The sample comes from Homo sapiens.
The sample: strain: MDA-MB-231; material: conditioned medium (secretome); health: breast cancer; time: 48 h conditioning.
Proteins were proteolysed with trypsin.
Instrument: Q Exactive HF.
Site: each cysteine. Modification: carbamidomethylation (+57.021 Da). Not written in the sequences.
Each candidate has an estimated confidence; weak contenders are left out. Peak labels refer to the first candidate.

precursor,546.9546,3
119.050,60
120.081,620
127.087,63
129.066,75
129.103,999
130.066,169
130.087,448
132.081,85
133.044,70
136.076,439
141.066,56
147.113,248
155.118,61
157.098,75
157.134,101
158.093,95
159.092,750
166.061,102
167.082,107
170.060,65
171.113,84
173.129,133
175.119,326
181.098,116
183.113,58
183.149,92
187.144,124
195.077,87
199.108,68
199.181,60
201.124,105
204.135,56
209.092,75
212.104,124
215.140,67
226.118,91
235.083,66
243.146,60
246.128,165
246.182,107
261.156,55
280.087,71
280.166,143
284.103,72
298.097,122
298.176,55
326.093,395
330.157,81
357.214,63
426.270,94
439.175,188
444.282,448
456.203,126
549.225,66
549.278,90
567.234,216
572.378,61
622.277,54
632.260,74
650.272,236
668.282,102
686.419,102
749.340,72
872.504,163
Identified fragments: y1-H2O 129.103, y1-NH3 130.087, imm. C(cam) 133.044, y1 147.113, imm. W 159.092, b1 166.061, y2 246.182, internal PTV-H2O 280.166, a2 298.097, internal PTV 298.176, b2 326.093, y4-H2O 426.270, b3 439.175, y4 444.282, b4-H2O 549.225, b4 567.234, y5 572.378, b5-H2O 650.272, b5 668.282, y6 686.419, b6-H2O 749.340, y7 872.504
Putative peptide: (fo)-HCLQTVWNKPTVK
Confidence in the match: 0.90
Molecular formula: C73H115N21O20S
Precursor mass error: +4.4 ppm
Intensity explained: 52%
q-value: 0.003
Protein's organism: Homo sapiens